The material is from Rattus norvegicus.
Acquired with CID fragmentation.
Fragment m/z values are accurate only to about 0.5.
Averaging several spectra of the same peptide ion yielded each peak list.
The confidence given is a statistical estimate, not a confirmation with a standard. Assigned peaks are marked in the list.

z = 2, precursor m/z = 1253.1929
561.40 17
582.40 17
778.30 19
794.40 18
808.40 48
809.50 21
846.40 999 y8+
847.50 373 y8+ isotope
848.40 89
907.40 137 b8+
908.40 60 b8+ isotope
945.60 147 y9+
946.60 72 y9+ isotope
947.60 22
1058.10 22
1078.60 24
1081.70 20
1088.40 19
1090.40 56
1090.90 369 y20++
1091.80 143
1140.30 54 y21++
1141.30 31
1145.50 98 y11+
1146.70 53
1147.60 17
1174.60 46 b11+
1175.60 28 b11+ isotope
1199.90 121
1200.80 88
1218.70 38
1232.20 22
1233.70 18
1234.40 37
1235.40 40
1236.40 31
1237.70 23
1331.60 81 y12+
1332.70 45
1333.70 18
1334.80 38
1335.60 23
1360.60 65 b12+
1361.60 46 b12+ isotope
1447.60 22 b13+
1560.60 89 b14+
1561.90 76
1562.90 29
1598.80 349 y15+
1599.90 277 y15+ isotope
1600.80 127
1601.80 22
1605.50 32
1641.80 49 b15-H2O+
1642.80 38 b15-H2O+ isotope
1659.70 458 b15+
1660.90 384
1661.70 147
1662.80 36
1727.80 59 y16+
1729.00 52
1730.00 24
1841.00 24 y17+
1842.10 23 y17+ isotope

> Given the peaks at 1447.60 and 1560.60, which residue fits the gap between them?
Between the peaks lies a gap of 113.00, matching leucine or isoleucine (L/I), for which the residue mass is 113.08.

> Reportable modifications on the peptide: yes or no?
None.

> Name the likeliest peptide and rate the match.
1. LLVPLELEPGLWSLVPGMDTVAR | 0.98